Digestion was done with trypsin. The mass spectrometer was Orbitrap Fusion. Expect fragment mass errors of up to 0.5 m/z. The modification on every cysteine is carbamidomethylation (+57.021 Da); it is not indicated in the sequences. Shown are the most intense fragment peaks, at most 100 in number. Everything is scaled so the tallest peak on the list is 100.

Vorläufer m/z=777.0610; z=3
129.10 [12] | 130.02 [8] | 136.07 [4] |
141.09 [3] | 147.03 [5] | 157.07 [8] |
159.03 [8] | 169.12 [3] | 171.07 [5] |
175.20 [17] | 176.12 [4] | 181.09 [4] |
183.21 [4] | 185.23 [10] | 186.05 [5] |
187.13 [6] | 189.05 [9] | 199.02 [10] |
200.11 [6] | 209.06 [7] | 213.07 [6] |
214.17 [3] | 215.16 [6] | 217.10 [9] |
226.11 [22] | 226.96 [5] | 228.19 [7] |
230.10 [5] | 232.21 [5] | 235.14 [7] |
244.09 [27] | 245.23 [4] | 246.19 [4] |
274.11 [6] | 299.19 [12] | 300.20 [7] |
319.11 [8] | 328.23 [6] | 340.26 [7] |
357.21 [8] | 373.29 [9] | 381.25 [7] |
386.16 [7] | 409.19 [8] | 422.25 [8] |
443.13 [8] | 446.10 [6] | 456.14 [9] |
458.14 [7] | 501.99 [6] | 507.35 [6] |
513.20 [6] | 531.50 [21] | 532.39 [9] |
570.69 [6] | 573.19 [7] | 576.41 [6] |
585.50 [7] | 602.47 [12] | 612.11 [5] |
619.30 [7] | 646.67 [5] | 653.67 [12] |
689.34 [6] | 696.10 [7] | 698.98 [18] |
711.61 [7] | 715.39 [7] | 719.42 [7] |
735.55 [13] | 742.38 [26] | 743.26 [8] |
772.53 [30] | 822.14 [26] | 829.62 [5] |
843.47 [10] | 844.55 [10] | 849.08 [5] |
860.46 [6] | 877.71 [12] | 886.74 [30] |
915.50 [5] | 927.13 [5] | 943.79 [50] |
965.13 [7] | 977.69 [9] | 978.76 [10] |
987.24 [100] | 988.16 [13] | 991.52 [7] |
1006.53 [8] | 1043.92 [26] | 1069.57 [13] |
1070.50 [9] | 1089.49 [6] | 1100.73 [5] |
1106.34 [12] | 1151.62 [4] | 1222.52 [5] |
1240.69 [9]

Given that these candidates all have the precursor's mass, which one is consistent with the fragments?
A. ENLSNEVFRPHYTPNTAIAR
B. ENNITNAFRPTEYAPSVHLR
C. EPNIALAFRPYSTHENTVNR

A, sequence ENLSNEVFRPHYTPNTAIAR. Count of matched b and y ions: 20 for A, 6 for B and 4 for C.

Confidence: very strong, 99%
Peaks accounted for:
136.07: imm. Y
157.07: y(1)-H2O
175.20: y(1)
226.11: b(2)-H2O
228.19: y(2)-H2O
244.09: b(2)
246.19: y(2)
357.21: b(3)
422.25: y(8)++
698.98: y(12)++
742.38: y(7)
743.26: y(7) isotope
772.53: y(13)++
822.14: y(14)++
843.47: y(8)
877.71: y(15)-H2O++
886.74: y(15)++
915.50: b(8)-H2O
943.79: y(16)++
987.24: y(17)++
1006.53: y(9)
1043.92: y(18)++
1089.49: b(9)
1100.73: y(19)++
1240.69: y(11)